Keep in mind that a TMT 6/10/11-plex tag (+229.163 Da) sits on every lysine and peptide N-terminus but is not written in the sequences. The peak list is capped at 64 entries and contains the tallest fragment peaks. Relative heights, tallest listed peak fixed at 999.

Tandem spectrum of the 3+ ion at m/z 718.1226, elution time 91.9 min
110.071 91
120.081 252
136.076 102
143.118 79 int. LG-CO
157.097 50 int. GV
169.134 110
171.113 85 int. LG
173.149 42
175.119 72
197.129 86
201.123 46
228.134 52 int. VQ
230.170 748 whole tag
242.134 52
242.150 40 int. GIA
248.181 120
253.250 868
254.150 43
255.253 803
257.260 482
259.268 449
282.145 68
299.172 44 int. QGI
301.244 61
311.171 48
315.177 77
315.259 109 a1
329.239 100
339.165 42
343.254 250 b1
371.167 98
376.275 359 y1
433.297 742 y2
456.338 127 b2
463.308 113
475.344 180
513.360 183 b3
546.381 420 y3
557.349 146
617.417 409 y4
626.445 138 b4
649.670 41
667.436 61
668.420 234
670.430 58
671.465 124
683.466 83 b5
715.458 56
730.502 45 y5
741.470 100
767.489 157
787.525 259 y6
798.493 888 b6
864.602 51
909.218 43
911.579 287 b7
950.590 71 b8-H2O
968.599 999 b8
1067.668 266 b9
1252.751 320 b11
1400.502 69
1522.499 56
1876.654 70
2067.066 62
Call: ILGLGDLGVQGIGIAIGK (confidence 99%)
Formula: C93[13C]8H176N22[15N]2O26 | Monoisotopic mass: 2151.3397 Da | Precursor error: +2.9 ppm | Intensity explained: 55% | Bonds covered: 16 of 17 | Source protein: Malic enzyme (KIW84_046242, A0A9D4XKS9)

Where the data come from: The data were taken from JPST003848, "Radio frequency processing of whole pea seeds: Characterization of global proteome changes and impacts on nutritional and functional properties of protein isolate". Organism: Lathyrus oleraceus subsp. oleraceus. Conditions of this sample: material: seed protein isolate. The digestion used trypsin. Spectrometer: Q Exactive.